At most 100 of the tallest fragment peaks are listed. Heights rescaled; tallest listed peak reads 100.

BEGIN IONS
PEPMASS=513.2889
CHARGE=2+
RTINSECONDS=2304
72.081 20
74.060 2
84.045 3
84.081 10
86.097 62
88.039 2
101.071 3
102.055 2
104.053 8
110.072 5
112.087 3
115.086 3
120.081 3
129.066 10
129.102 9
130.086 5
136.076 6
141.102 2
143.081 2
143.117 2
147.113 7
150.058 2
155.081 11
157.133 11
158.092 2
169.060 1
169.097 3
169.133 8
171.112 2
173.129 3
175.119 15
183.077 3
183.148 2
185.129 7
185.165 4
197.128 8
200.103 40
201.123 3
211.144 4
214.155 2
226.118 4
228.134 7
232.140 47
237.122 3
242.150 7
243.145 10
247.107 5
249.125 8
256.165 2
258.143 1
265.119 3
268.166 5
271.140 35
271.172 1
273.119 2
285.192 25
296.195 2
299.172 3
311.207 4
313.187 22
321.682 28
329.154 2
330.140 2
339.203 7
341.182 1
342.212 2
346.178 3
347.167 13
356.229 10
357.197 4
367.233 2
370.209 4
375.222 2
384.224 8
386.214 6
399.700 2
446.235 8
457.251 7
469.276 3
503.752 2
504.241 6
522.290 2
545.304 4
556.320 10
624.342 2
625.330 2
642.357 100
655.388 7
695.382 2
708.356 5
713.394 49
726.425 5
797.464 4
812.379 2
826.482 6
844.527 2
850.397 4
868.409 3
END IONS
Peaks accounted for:
175.119 y_1
232.140 y_2
347.167 y_3
446.235 y_4
545.304 y_5
642.357 y_6
321.682 y_6++
713.394 y_7
357.197 y_7++
826.482 y_8
129.066 b_2
200.103 b_3
313.187 b_4
384.224 b_5
158.092 y_1-NH3
329.154 y_3-H2O
330.140 y_3-NH3
624.342 y_6-H2O
625.330 y_6-NH3
695.382 y_7-H2O
101.071 a_2
285.192 a_4
356.229 a_5
141.102 int(AP-CO)
157.133 int(AI-CO)
169.097 int(AP)
169.133 int(PV-CO)
185.129 int(AI)
197.128 int(PV)
242.150 int(GAI)
256.165 int(AIA)
268.166 int(APV)
296.195 int(PVV)
367.233 int(APVV)
72.081 V immonium
86.097 L/I immonium
88.039 D immonium
112.087 R-NH3 immonium
Peptide candidates: {"AGAIAPVVDGR": "99%"}
Modifications: none
Monoisotopic mass: 1024.5665 Da
Explained intensity: 66%
Bonds covered: 9 of 10
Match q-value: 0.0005
Protein match: Bifunctional metallophosphatase/5'-nucleotidase (F7D13_02635, A0ABX6EHT4)
Observed mass: 1024.563 Da

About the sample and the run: The sample material stems from Methylocystis hydrogenophila. Digest: trypsin. Acquired on Q Exactive.